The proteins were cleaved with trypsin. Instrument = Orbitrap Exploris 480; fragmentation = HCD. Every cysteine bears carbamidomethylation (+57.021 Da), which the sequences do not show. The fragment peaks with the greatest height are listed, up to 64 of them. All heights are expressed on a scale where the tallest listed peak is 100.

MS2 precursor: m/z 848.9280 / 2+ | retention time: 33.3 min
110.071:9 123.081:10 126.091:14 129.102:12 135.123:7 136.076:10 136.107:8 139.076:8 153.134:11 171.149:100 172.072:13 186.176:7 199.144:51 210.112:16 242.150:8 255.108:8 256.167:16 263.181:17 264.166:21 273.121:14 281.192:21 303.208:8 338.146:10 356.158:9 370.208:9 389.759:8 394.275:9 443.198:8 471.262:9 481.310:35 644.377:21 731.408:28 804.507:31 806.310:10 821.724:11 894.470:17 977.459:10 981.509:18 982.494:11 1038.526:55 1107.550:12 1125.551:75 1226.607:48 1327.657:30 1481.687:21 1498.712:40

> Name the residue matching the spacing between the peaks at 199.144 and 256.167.
Gap: 57.023 | Match: glycine (G) | Residue mass: 57.021

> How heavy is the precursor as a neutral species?
1695.841 Da, from (m/z − 1.00728) × 2.

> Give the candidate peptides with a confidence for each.
VVGNTTSGSYSYSIQK(+6.02), 99%

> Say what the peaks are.
- 153.134: y1 +K(+6.02)
- 281.192: y2 +Q
- 394.275: y3 +I
- 481.310: y4 +S
- 644.377: y5 +Y
- 731.408: y6 +S
- 894.470: y7 +Y
- 981.509: y8 +S
- 1038.526: y9 +G
- 1125.551: y10 +S
- 1226.607: y11 +T
- 1327.657: y12 +T
- 1498.712: y14 +GN
- 199.144: b2 +VV
- 256.167: b3 +G
- 370.208: b4 +N
- 471.262: b5 +T
- 135.123: y1-H2O
- 136.107: y1-NH3
- 263.181: y2-H2O
- 264.166: y2-NH3
- 1107.550: y10-H2O
- 1481.687: y14-NH3
- 171.149: a2
- 172.072: internal GN
- 242.150: internal IQ
- 255.108: internal GNT-H2O
- 273.121: internal GNT
- 136.076: imm Y

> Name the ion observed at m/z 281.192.
Peak at m/z 281.192, assigned y2: the last 2 residues (QK), charge 1+.

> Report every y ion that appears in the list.
y1, y2, y3, y4, y5, y6, y7, y8, y9, y10, y11, y12 and y14.